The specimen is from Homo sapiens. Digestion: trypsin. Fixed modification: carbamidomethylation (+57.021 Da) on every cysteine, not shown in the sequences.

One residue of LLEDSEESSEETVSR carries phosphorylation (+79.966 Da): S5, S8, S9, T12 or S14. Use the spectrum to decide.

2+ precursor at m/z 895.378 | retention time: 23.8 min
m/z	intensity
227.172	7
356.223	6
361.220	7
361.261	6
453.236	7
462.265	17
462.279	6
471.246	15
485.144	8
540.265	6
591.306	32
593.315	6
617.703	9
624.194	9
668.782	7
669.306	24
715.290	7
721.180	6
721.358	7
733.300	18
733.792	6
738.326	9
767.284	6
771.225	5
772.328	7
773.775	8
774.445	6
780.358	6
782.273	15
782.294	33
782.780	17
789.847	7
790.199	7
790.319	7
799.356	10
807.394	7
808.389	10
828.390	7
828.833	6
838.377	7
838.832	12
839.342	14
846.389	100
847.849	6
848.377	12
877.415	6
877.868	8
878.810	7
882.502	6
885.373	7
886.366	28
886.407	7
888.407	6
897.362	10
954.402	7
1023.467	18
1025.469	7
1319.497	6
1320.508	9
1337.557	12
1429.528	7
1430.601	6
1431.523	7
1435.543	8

S5, not S8, is consistent with b6 at 767.284 and y9 at 1023.467. The modification must be on S5, not on S9, to fit b6 at 767.284, y7 at 807.394 and y9 at 1023.467. The observation of y4 at 462.265, y5 at 591.306 and y9 at 1023.467 is consistent with S5 and inconsistent with T12. The site is S5, and the peptide is written LLEDS[Phospho]EESSEETVSR.

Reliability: 0.98
Assigned peaks:
846.389	parent-H3PO4 2+
782.294	y13 2+
591.306	y5
886.366	parent-H2O 2+
669.306	b6-H3PO4
1023.467	y9
733.300	y13-H3PO4 2+
462.265	y4
471.246	b4
838.832	y14 2+
1320.508	y11 iso1
773.775	y13-NH3 2+
453.236	b4-H2O
1429.528	b12
361.220	y3
789.847	y14-H3PO4 2+
227.172	b2
668.782	y12-H3PO4 2+
885.373	b8-H3PO4
807.394	y7
767.284	b6
540.265	b5-H3PO4
356.223	b3
1319.497	y11
1430.601	b13-H3PO4